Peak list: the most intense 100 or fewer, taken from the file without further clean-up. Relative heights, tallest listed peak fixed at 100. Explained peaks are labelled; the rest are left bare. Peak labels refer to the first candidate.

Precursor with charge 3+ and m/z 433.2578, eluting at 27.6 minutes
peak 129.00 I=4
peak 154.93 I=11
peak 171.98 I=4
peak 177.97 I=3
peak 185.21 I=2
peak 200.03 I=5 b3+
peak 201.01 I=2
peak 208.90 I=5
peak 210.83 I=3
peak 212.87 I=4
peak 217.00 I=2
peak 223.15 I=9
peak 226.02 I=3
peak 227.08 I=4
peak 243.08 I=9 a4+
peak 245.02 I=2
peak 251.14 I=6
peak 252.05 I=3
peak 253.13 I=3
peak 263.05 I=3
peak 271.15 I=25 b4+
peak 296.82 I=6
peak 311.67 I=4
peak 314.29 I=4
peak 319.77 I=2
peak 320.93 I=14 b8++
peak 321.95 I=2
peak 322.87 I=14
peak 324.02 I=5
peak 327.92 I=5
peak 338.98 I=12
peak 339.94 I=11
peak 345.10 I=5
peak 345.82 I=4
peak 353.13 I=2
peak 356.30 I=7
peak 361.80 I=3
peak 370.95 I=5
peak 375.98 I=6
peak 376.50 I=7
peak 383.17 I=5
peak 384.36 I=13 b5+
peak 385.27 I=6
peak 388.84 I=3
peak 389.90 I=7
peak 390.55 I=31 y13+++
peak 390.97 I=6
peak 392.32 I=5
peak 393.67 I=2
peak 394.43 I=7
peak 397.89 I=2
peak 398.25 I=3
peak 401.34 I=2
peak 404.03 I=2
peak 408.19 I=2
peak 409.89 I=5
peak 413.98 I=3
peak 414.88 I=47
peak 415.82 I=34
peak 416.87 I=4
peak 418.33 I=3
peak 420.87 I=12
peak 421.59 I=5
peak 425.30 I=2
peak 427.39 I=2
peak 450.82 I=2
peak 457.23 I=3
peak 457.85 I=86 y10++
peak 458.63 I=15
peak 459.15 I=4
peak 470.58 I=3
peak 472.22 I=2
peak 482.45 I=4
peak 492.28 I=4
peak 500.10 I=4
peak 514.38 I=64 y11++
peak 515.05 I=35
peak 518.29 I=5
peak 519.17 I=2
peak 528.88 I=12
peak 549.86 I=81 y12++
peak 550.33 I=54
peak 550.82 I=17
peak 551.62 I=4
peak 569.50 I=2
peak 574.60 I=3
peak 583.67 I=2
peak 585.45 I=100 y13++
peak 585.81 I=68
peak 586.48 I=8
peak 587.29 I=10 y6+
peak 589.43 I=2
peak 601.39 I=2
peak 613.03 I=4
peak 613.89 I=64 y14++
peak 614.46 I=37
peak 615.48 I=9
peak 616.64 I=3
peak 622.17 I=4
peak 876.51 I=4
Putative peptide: AGAAIGAQAGAALKK, probability 99%
Molecular formula: C56H100N18O17
Intensity explained: 43%
Bond coverage: 7 of 14
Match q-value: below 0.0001
Protein's organism: Escherichia coli
Order not shown by the fragments: G6-Q8, G10-K15

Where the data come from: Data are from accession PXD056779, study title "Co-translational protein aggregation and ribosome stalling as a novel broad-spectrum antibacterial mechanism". Taxonomy: Escherichia coli. Peptides were generated by digestion with trypsin. The data come from LTQ Orbitrap Elite. The fragment scans are low resolution (about ±0.5 m/z).